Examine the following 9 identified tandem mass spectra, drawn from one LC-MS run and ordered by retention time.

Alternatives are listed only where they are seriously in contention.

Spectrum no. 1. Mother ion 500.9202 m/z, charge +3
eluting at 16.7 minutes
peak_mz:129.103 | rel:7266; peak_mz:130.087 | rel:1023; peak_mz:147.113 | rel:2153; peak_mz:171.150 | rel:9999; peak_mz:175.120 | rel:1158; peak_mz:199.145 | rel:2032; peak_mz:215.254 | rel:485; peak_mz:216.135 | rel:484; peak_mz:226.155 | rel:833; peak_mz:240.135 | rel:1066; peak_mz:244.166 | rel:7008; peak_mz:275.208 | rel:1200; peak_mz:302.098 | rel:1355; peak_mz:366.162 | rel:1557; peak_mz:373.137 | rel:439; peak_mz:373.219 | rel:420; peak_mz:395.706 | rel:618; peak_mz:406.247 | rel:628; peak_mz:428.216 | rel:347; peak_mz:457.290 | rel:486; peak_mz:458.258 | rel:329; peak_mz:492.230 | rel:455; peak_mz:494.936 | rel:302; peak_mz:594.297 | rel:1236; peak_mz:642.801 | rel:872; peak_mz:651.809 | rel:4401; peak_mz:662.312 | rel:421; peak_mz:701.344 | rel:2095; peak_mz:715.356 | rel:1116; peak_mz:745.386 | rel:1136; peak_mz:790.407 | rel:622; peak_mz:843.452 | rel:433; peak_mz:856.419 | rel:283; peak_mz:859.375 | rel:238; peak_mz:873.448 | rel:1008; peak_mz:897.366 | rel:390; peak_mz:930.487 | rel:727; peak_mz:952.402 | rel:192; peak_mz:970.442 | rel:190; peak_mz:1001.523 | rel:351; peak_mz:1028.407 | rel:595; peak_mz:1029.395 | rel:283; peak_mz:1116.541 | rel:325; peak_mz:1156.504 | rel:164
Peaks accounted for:
y1 +K	147.11
y2 +K	275.21
y3 +M	406.25
y6 +GDH	715.36
y7 +K	843.45
y8 +S	930.49
y9 +A	1001.52
y10 +D	1116.54
y11^2 +A	594.30
y12^2 +D	651.81
y13^2 +V	701.34
b2 +VV	199.15
y1-H2O	129.10
y1-NH3	130.09
y12-H2O^2	642.80
a2	171.15
int SK	216.14
int DAD	302.10
int DADA	373.14
Leading candidate: VVDADASKGDHMKK [99%]
Bond coverage: 11 of 13
Source protein: BCL-6 corepressor (Bcor, Q8CGN4)
Precursor neutral mass: 1499.739 Da

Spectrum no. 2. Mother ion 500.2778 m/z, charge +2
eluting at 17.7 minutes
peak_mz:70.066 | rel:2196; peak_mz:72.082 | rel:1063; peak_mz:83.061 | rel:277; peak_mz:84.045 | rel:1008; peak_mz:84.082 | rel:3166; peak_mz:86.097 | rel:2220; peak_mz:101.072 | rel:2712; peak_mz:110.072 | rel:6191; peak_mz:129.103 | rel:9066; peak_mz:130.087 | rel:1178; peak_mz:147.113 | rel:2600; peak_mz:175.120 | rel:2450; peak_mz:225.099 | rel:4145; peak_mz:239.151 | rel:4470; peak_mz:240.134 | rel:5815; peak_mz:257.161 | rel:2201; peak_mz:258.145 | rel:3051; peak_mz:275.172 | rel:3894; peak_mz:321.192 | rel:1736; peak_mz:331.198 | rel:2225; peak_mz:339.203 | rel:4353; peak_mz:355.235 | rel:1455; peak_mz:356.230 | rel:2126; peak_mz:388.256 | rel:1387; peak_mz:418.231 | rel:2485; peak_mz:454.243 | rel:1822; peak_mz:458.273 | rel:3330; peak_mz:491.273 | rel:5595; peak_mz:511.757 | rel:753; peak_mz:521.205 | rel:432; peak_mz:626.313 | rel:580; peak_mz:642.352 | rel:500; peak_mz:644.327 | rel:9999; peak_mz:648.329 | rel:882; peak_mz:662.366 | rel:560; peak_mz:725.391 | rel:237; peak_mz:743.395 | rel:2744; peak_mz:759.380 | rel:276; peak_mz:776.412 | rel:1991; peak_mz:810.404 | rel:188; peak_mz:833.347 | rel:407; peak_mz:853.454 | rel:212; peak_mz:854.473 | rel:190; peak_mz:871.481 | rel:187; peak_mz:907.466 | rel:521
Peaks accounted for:
y1 +K	147.11
y3 +PS	331.20
y4 +S	418.23
y6 +PE	644.33
y7 +V	743.40
b2 +QK	257.16
b3 +V	356.23
y1-H2O	129.10
y1-NH3	130.09
y6-H2O	626.31
y7-H2O	725.39
b2-H2O	239.15
b2-NH3	240.13
b3-NH3	339.20
a1	101.07
prec-H2O^2	491.27
imm P	70.07
imm V	72.08
imm E-H2O	84.05
imm K-NH3	84.08
Leading candidate: QKVPESPSK [99%]
Bond coverage: 5 of 8
Source protein: UDP-N-acetylglucosamine transferase subunit ALG13 (Alg13, Q9D8C3)
Precursor neutral mass: 998.541 Da

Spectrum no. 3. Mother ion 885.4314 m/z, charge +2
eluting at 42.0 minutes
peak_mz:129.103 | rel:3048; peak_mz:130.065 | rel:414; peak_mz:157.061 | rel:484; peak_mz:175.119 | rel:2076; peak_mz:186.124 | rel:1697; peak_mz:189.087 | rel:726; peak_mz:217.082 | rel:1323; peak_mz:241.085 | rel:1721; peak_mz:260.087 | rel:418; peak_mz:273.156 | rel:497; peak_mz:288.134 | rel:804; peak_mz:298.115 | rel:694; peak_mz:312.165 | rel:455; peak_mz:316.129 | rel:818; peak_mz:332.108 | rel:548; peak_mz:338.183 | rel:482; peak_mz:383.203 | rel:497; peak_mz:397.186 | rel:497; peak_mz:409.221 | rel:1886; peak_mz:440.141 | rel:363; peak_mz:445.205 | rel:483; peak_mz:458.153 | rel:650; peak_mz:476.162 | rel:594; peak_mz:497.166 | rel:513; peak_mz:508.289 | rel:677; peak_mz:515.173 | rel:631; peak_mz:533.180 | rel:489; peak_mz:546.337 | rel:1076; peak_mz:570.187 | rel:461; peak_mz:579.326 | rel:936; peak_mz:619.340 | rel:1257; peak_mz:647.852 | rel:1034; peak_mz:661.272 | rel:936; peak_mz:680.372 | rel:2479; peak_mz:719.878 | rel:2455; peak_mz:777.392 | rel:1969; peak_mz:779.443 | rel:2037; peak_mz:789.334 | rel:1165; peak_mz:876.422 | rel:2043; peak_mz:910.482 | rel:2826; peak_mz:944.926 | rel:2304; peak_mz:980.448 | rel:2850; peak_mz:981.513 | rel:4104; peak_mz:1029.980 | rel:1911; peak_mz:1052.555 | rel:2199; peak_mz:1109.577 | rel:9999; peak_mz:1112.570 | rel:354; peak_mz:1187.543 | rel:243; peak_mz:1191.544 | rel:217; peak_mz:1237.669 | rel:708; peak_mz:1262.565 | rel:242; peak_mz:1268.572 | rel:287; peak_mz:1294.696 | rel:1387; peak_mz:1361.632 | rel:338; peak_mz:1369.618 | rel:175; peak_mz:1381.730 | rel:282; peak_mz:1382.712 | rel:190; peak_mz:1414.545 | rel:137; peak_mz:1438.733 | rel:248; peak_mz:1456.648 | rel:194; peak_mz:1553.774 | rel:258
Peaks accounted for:
y1 +R	175.12
y2 +Y	338.18
y3 +A	409.22
y4 +V	508.29
y5 +A	579.33
y6 +T	680.37
y7 +V	779.44
y8 +M	910.48
y9 +A	981.51
y10 +A	1052.56
y11 +G	1109.58
y12 +K	1237.67
y12^2	619.34
y13 +G	1294.70
y13^2	647.85
y14 +S	1381.73
y15 +G	1438.73
y15^2	719.88
y16 +D	1553.77
y16^2	777.39
b2 +SE	217.08
b3 +D	332.11
b5 +GS	476.16
b6 +G	533.18
b7 +K	661.27
b9 +GA	789.33
b13	1191.54
b14 +A	1262.57
b15 +V	1361.63
b5-H2O	458.15
b6-H2O	515.17
a2	189.09
prec-H2O^2	876.42
int GK	186.12
int DGS	260.09
int SGK	273.16
Leading candidate: SEDGSGKGAAMVTAVAYR [99%]
Bond coverage: 16 of 17
Source protein: Hexokinase-2 (Hk2, O08528)
Precursor neutral mass: 1768.848 Da

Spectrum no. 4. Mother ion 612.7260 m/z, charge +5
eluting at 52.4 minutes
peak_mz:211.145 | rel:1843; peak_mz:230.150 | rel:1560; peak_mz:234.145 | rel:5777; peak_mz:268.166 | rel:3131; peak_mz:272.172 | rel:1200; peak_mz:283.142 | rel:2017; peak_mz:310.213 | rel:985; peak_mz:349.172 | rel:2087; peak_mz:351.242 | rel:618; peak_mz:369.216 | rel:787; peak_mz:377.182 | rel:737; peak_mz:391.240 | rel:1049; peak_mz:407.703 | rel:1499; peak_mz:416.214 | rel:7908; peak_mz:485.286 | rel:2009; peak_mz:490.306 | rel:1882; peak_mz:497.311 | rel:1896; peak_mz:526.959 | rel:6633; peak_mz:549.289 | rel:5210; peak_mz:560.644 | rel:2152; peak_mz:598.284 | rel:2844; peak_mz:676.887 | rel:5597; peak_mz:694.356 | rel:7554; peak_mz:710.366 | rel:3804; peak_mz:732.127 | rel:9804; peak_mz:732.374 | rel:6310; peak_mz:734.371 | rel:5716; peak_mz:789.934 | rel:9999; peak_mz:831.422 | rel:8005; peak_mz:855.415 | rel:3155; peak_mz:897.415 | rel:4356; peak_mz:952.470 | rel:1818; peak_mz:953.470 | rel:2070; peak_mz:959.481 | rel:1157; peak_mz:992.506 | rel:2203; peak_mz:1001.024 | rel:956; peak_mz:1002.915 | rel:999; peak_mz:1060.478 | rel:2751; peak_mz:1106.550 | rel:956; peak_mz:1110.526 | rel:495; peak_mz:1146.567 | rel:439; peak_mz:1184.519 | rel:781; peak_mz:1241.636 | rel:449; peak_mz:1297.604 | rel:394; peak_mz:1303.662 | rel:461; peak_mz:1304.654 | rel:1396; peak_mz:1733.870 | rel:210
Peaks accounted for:
y2 +SK	234.15
y3 +D	349.17
y5 +SL	549.29
y7 +GQ	734.37
y8 +P	831.42
y8^2	416.21
y10 +GA	959.48
y11 +F	1106.55
y13 +PT	1304.65
b2 +KT	230.15
b5 +PVA	497.31
y8-NH3^2	407.70
int PVA	268.17
int PGQ	283.14
int TPVA	369.22
int TFGA	377.18
int PGQSLD	598.28
Leading candidate: KTPVAPGPPSHFSPNKLPTFGAPGQSLDSK [90%]
Bond coverage: 10 of 29
Source protein: E3 ubiquitin/ISG15 ligase TRIM25 (Trim25, Q61510)
Precursor neutral mass: 3058.594 Da

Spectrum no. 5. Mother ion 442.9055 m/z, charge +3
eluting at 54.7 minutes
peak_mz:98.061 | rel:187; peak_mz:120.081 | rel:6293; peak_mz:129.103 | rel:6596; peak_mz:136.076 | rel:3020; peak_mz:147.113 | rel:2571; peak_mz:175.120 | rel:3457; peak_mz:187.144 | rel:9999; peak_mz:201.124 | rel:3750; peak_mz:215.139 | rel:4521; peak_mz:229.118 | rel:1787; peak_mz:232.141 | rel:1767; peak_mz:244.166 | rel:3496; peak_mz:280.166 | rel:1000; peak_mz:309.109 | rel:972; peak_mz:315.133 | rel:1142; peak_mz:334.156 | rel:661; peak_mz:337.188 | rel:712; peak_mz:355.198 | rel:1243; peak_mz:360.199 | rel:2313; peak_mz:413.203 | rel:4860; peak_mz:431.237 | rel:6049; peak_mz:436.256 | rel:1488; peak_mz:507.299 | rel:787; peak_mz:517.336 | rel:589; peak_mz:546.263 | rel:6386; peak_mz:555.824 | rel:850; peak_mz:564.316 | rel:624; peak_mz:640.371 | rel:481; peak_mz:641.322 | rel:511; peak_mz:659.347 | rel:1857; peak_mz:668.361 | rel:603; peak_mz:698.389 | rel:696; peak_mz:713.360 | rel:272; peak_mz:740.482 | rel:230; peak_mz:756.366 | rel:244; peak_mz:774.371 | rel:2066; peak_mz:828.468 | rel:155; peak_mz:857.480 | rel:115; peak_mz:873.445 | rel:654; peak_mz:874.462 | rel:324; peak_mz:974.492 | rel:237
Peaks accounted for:
y1 +R	175.12
y2 +G	232.14
y3 +Q	360.20
y4 +A	431.24
y5 +D	546.26
y6 +L	659.35
y7 +D	774.37
y8 +V	873.45
y9 +T	974.49
b7	668.36
y7-H2O	756.37
b5-H2O	436.26
a2	129.10
a7	640.37
int DAQ	315.13
int GVPT	355.20
int PTVD	413.20
Leading candidate: VGVPTVDLDAQGR [99%]
Bond coverage: 9 of 12
Source protein: RNA helicase aquarius (Aqr, Q8CFQ3)
Precursor neutral mass: 1325.695 Da

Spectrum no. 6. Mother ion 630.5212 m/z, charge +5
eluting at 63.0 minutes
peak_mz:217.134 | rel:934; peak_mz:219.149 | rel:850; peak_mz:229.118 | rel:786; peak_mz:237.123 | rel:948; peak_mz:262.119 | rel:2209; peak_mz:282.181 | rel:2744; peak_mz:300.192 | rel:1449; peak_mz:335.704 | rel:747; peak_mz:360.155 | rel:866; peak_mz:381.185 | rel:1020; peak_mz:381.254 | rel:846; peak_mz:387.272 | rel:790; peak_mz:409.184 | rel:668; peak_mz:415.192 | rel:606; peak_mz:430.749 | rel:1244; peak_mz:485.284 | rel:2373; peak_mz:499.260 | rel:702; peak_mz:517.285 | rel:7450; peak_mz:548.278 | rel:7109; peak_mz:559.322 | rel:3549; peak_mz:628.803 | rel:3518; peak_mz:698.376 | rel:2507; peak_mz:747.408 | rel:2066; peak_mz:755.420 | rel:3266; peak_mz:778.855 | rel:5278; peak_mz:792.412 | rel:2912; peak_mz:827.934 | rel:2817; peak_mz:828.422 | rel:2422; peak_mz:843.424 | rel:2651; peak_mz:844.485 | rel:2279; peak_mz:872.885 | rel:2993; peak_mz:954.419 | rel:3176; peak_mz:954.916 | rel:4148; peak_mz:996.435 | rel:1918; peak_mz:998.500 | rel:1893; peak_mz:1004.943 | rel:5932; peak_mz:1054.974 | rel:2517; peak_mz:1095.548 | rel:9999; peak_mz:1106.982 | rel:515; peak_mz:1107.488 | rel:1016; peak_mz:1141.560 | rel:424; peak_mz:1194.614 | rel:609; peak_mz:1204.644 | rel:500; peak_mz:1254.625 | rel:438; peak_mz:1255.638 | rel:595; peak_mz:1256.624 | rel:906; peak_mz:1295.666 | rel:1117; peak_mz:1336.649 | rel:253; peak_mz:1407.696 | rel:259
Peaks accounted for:
y8	998.50
y9 +P	1095.55
y9^2	548.28
y10 +V	1194.61
y11 +T	1295.67
y13^2 +VV	747.41
b9^2	499.26
b11 +GS	1141.56
b12^2 +D	628.80
b15^2 +AND	778.86
int SVL-H2O	282.18
int SVL	300.19
int PFD	360.16
Leading candidate: MKETAHSVLGSDANDVVVTVPFDFGEKQK [90%]
Bond coverage: 9 of 28
Source protein: Heat shock 70 kDa protein 14 (Hspa14, Q99M31)
Precursor neutral mass: 3147.570 Da

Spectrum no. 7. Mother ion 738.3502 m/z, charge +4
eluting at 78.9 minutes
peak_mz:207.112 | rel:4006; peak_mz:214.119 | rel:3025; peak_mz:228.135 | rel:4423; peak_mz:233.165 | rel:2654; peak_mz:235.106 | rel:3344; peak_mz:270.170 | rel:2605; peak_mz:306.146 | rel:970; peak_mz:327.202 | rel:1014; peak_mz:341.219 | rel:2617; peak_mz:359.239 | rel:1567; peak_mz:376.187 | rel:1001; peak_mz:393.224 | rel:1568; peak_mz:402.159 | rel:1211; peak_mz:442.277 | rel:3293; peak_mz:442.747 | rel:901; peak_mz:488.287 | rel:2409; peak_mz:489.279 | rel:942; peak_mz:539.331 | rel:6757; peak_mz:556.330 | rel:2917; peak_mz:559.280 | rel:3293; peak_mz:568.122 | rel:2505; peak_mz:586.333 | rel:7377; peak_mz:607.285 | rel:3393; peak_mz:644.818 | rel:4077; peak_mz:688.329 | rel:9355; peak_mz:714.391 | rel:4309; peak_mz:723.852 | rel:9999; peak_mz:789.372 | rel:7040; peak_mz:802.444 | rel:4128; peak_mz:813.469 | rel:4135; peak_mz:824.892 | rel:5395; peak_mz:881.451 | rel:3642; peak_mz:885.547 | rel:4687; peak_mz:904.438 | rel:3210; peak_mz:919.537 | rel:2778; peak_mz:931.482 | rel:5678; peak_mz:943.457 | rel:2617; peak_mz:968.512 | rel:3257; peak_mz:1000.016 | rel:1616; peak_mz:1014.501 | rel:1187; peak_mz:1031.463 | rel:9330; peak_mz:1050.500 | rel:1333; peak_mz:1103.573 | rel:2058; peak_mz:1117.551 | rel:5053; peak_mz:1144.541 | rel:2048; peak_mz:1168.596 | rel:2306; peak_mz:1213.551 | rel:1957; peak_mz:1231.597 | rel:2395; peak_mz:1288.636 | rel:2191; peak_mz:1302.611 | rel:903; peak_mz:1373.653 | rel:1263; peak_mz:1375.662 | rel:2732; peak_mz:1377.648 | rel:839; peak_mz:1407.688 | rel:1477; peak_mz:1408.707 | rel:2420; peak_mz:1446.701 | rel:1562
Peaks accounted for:
y3 +LAR	359.24
y4 +E	488.29
y7 +DAK	802.44
y8 +E	931.48
y9 +W	1117.55
y9^2	559.28
y11 +GN	1288.64
y11^2	644.82
y12 +S	1375.66
y12^2	688.33
y13 +A	1446.70
y13^2	723.85
y14^2 +M	789.37
y15^2 +A	824.89
b2 +YA	235.11
b3 +A	306.15
b10	1031.46
b11 +I	1144.54
b12 +S	1231.60
b13 +A	1302.61
b14 +A	1373.65
b12-H2O	1213.55
b12-H2O^2	607.29
a2	207.11
int AAA	214.12
Leading candidate: YAAAAHMLSDISAAMASGNWEDAKELAR [99%]
Bond coverage: 15 of 27
Source protein: Fanconi-associated nuclease 1 (Fan1, Q69ZT1)
Precursor neutral mass: 2949.372 Da

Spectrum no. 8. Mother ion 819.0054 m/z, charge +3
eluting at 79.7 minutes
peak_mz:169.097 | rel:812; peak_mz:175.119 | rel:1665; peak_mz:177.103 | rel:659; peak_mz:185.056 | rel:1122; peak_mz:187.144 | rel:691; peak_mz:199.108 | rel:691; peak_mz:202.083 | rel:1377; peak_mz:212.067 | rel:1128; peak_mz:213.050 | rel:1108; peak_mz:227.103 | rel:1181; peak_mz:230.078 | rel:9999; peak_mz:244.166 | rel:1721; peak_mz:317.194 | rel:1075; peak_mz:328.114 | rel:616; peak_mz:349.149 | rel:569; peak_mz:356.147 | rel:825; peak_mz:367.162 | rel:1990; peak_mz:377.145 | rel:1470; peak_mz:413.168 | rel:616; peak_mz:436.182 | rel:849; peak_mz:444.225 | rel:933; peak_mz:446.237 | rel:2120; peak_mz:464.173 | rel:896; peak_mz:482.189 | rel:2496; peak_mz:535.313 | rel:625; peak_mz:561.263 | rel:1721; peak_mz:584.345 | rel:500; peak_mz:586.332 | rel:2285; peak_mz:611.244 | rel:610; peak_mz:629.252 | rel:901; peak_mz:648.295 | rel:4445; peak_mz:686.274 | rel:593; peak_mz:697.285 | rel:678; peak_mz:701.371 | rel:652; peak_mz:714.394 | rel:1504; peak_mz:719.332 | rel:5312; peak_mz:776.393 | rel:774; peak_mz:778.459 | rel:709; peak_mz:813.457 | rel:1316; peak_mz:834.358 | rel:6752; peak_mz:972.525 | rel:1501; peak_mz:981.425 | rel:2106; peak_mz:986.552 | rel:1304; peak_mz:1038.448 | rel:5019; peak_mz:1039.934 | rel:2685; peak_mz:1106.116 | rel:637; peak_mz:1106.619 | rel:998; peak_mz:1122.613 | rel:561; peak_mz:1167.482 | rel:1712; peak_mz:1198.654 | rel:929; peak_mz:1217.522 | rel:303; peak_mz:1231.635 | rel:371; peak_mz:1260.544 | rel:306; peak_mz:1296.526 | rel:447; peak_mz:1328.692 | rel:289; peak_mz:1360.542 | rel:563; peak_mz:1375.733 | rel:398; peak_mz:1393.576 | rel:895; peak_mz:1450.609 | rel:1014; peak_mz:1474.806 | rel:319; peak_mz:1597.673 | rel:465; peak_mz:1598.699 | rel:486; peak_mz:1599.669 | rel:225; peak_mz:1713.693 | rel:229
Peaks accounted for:
y1 +R	175.12
y3 +AA	317.19
y4 +E	446.24
y5 +D	561.26
y6 +S	648.30
y7 +A	719.33
y8 +D	834.36
y9 +F	981.43
y10 +G	1038.45
y11 +E	1167.48
y12 +E	1296.53
y13 +P	1393.58
y14 +G	1450.61
y15 +F	1597.67
y20^2	1039.93
b2 +DN	230.08
b3 +F	377.15
b2-H2O	212.07
b2-NH3	213.05
b6-NH3	611.24
a2	202.08
a3	349.15
int PE-CO	199.11
int PE	227.10
int PDD	328.11
int PEE	356.15
int PGPD	367.16
int GPEE	413.17
int PGPDD	482.19
int PGPDDF	629.25
Leading candidate: DNFPGPDDFGPEEGFDASDEAAR [99%]
Bond coverage: 16 of 22
Source protein: pre-mRNA 3' end processing protein WDR33 (Wdr33, Q8K4P0)
Precursor neutral mass: 2453.994 Da

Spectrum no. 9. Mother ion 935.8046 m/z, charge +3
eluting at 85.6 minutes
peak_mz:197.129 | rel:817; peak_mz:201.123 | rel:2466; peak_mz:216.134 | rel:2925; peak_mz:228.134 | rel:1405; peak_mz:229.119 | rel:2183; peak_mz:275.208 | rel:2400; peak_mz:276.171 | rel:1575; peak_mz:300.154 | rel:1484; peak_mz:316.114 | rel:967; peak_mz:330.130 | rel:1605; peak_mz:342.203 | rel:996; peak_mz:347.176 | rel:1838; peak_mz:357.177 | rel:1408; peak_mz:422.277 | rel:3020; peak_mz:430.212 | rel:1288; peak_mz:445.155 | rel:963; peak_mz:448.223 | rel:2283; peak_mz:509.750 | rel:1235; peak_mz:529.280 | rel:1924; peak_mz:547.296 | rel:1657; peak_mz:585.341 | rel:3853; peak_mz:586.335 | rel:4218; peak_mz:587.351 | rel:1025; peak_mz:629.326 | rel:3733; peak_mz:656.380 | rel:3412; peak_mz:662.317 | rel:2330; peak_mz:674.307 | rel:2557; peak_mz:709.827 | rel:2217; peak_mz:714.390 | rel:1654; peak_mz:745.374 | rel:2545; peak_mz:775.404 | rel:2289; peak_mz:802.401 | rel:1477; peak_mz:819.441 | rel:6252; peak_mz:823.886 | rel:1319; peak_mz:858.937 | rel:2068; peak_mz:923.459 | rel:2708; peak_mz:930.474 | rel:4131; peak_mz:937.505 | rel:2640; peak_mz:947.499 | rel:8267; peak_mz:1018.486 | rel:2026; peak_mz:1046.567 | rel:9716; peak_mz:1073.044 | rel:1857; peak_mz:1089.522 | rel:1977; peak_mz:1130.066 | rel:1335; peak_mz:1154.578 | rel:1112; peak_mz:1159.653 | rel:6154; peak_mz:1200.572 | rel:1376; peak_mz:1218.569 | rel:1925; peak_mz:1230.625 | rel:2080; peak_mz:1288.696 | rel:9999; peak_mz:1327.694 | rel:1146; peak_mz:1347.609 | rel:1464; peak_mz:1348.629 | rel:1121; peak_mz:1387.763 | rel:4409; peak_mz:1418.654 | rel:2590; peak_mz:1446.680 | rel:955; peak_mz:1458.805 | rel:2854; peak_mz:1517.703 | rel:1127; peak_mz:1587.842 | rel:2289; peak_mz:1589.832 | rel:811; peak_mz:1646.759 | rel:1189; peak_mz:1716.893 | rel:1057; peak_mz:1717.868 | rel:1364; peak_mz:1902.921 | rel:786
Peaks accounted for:
y2 +KK	275.21
y3 +F	422.28
y4 +Y	585.34
y5 +A	656.38
y6 +Y	819.44
y7 +Q	947.50
y8 +V	1046.57
y9 +L	1159.65
y10 +E	1288.70
y11 +V	1387.76
y12 +A	1458.81
y13 +E	1587.84
y14 +E	1716.89
y19^2	1130.07
b3 +MSK	347.18
b4 +T	448.22
b5 +V	547.30
b6 +D	662.32
b7 +L	775.40
b9 +QD	1018.49
b9^2	509.75
b10 +A	1089.52
b11 +E	1218.57
b12 +E	1347.61
b12^2	674.31
b13 +A	1418.65
b13^2	709.83
b14 +V	1517.70
b15 +E	1646.76
b15^2	823.89
y7-NH3	930.47
b4-H2O	430.21
b5-H2O	529.28
int TV	201.12
int SK	216.13
int VQ	228.13
int DL	229.12
int FK	276.17
int EAV	300.15
int DAE	316.11
int AEE	330.13
int VEL	342.20
int DLQ	357.18
int DAEE	445.16
Leading candidate: MSKTVDLQDAEEAVELVQYAYFKK [99%]
Bond coverage: 19 of 23
Source protein: DNA replication licensing factor MCM3 (Mcm3, P25206)
Precursor neutral mass: 2804.392 Da

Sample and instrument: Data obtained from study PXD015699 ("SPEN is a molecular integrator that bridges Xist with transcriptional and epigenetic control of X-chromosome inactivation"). Species of origin: Mus musculus. Cleavage enzyme: trypsin. Instrument: Q Exactive HF-X (fragmentation by HCD).